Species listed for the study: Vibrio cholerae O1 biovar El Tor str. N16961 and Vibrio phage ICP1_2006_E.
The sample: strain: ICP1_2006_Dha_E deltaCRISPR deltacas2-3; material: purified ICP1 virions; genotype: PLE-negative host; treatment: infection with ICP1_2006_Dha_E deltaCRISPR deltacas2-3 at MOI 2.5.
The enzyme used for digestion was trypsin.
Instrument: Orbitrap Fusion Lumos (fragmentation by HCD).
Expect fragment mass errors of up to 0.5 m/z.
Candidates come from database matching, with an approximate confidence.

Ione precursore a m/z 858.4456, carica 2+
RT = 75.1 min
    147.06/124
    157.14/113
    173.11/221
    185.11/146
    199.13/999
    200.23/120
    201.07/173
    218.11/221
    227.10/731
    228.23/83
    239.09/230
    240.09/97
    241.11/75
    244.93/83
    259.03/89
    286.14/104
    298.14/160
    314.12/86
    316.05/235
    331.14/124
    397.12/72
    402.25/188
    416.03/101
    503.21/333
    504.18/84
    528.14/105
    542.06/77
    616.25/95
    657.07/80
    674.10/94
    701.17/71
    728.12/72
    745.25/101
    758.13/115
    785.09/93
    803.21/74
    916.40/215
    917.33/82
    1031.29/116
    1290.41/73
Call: ILAEDE(+14.02)DGNEITALAK
Confidence: low, 55%
Close rivals: ILAE(+14.02)DEDGNEITALAK, very low, 20%; ILAED(+14.02)EDGNEITALAK, very low, 10%; ILAEDED(+14.02)GNEITALAK, very low, 5%
Same sequence; the site is what is uncertain.
Precursor neutral mass: 1714.877 Da
Fragment ions (top candidate):
  147.06 y1
  199.13 a2
  201.07 y2-NH3
  218.11 y2
  227.10 b2
  298.14 b3
  314.12 y3-NH3
  331.14 y3
  402.25 y4
  503.21 y5
  504.18 y5 M+1
  542.06 b5
  616.25 y6
  745.25 y7 or y14²⁺
  916.40 y9
  917.33 y9 M+1